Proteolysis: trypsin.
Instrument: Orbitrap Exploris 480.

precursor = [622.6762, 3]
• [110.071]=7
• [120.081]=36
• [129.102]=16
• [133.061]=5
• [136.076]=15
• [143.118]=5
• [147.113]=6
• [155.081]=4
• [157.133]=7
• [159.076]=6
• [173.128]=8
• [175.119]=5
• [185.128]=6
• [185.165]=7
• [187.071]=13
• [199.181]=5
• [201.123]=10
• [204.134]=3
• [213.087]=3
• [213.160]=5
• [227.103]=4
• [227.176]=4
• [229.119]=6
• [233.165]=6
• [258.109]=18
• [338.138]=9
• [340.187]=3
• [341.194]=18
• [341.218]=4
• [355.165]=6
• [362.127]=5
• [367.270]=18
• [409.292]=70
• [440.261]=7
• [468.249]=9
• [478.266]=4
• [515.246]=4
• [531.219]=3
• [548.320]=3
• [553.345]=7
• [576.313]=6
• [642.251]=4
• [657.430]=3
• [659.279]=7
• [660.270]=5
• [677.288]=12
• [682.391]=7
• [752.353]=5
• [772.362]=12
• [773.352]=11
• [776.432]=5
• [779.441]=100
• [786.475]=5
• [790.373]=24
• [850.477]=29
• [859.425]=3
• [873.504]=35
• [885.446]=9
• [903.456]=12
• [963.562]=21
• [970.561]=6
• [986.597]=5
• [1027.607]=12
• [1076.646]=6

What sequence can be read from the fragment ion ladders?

The neutral mass calculated from the precursor m/z 622.6762 and charge 3+ is 1865.007 Da.

In the y series, reading runs from the C-terminus and begins at water plus a proton (19.018):
y1 147.113: +128.095 = K
y2 204.134: +57.021 = G
y3 341.194: +137.060 = H
y4 440.261: +99.067 = V
y5 553.345: +113.084 = L/I
y6 682.391: +129.046 = E
y7 779.441: +97.050 = P
y8 850.477: +71.036 = A
y9 963.562: +113.085 = L/I
y10 1076.646: +113.084 = L/I
Interval from the last y ion to the full peptide (MH+): 789.37 = residues left unassigned

b ladder, read from the N-terminal end, beginning with a proton (1.007):
b(n) 677.288: +676.281 = residues left unassigned
b(n) 790.373: +113.085 = L/I
b(n) 903.456: +113.083 = L/I

Partial sequence: (676.281 Da)LLLAPELVHGK. L = Leu or Ile.

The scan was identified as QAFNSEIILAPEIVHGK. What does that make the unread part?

QAFNSE accounts for the 676.281 gap (calc. 676.282).
Peptide mass: 1865.005 Da (calculated).

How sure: confident
Fragment assignments: 110.071 immonium H, 120.081 immonium F, 129.102 y1-H2O, 147.113 y1, 157.133 int LA-CO, 185.128 int LA, 185.165 int IV-CO, 199.181 int II-CO, 204.134 y2, 213.160 int IV, 227.103 int PE, 227.176 int II, 340.187 int PEI, 341.194 y3, 440.261 y4, 531.219 b5-NH3, 553.345 y5, 576.313 int PEIVH, 659.279 b6-H2O, 677.288 b6, 682.391 y6, 772.362 b7-H2O, 773.352 b7-NH3, 779.441 y7, 790.373 b7, 850.477 y8, 885.446 b8-H2O, 903.456 b8, 963.562 y9, 1076.646 y10